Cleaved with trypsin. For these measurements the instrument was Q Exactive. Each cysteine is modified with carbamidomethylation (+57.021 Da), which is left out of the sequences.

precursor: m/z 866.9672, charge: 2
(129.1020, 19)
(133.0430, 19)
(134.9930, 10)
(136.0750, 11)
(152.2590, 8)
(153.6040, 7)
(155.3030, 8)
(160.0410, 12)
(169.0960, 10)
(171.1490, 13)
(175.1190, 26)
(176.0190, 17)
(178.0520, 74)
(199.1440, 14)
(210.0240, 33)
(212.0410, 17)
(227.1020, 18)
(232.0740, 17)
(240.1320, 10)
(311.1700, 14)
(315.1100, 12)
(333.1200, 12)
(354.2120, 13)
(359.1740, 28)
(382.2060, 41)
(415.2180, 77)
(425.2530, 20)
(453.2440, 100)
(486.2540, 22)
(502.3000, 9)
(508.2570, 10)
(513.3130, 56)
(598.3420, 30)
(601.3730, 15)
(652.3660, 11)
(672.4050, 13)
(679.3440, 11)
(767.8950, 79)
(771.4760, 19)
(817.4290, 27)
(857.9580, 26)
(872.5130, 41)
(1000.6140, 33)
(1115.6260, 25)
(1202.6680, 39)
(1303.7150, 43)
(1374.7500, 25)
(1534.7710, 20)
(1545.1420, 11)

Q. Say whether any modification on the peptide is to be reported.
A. Nope.

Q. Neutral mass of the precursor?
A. M = (m/z − 1.00728) × 2 = 1731.920 Da.

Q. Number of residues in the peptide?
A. 16 amino acid residues.

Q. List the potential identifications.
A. VVCATSDKTVAVEVVR (confident)

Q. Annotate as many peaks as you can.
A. y_14^2+ at 767.8950; y_12 at 1303.7150; y_8 at 872.5130; y_11 at 1202.6680; y_9 at 1000.6140; b_3 at 359.1740; y_15^2+ at 817.4290; y_1 at 175.1190; precursor-H2O^2+ at 857.9580; y_13 at 1374.7500; y_10 at 1115.6260; y_14 at 1534.7710; immonium C(cam) at 133.0430; y_7 at 771.4760; internal CA at 232.0740; y_5 at 601.3730; b_2 at 199.1440; a_2 at 171.1490; y_6 at 672.4050; internal CAT-H2O at 315.1100; internal CAT at 333.1200; y_12^2+ at 652.3660; y_4 at 502.3000